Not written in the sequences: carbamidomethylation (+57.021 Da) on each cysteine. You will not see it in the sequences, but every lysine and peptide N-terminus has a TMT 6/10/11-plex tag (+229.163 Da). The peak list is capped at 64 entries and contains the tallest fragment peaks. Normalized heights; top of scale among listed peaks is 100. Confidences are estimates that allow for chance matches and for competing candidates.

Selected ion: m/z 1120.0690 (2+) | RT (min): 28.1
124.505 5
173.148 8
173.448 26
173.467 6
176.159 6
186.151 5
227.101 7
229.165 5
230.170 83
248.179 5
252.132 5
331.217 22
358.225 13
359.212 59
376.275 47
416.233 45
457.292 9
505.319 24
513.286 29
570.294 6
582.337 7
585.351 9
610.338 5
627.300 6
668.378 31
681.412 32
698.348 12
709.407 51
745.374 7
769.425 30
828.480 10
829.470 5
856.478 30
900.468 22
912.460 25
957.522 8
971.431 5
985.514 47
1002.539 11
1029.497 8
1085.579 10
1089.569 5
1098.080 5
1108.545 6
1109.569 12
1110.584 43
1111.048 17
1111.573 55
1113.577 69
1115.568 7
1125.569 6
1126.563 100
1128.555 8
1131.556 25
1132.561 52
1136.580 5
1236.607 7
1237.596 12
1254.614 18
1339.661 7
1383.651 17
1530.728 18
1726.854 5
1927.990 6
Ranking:
* EGPPVFEQPEMTYEK 99%
PTMs: only the fixed ones
Share of listed intensity explained: 72%
Backbone bonds with an ion: 14 of 14
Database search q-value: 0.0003
Order not fixed by the main ion series: none
Assignments: 227.10 [int. PE]; 230.17 [cleaved tag]; 252.13 [int. GPP]; 331.22 [a1+]; 359.21 [b1+]; 376.28 [y1+]; 416.23 [b2+]; 505.32 [y2+]; 513.29 [b3+]; 570.29 [int. PPVFE]; 610.34 [b4+]; 668.38 [y3+]; 681.41 [a5+]; 698.35 [int. PPVFEQ]; 709.41 [b5+]; 769.43 [y4+]; 828.48 [a6+]; 856.48 [b6+]; 900.47 [y5+]; 912.46 [y13++]; 957.52 [a7+]; 985.51 [b7+]; 1029.50 [y6+]; 1085.58 [a8+]; 1108.55 [y7-H2O+]; 1111.05 [prec-H2O++]; 1113.58 [b8+]; 1126.56 [y7+]; 1236.61 [y8-H2O+]; 1237.60 [y8-NH3+]; 1254.61 [y8+]; 1339.66 [b10+]; 1383.65 [y9+]; 1530.73 [y10+]; 1726.85 [y12+]

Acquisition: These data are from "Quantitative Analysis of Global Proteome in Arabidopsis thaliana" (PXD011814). Organism: Arabidopsis thaliana. Sample details: material: seedling. Cleavage enzyme: trypsin. Acquisition details: instrument Q Exactive, fragmentation HCD.